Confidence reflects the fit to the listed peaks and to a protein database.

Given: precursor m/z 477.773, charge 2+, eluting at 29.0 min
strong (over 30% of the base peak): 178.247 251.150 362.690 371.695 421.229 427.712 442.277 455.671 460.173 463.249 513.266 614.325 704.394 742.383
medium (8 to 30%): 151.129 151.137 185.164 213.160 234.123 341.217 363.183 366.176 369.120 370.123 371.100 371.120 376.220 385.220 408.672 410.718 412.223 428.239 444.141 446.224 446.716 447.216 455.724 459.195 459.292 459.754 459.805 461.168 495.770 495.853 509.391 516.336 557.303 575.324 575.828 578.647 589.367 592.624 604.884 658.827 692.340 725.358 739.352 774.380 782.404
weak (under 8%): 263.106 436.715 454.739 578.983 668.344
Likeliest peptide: VLQGDPRAV (0.99)
Mods: none; Elemental formula: C41H71N13O13; Share of listed intensity explained: 37%; Protein: Granulocyte colony-stimulating factor receptor (CSF3R, Q99062); Residues: 728-736; Protein's organism: Homo sapiens; Neutral mass: 953.531 Da; Residues the ladder does not order: P6-V9
What each peak is: a2 185.164 | b2 213.160 | b3 341.217 | y7-H2O^2 362.690 | y7-NH3^2 363.183 | y7^2 371.695 | b8-NH3^2 410.718 | y8^2 428.239 | y4 442.277 | b5 513.266 | y5 557.303 | y6 614.325 | y7-NH3 725.358 | y7 742.383

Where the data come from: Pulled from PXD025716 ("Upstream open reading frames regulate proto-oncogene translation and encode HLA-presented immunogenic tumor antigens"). The analysed material came from Homo sapiens. HLA class I immunoaffinity purification with pan-HLA antibody W6/32 from CD34-enriched progenitor cells; peptides separated on 25 cm PepMap nano-LC column, 90 min gradient, Orbitrap Fusion Lumos, data-dependent top-speed CID, m/z 400–650. Sample conditions: material: CD34-enriched hematopoietic progenitor cells from mobilized blood; clinical group: benign (no hematological malignancy); extract: HLA class I peptides (W6/32 immunoaffinity); method: nano-LC-MS/MS, Orbitrap Fusion Lumos, CID, positive. Was there a digestion step? No, the peptides were measured without protease treatment. Tandem mass spectra were obtained by CID.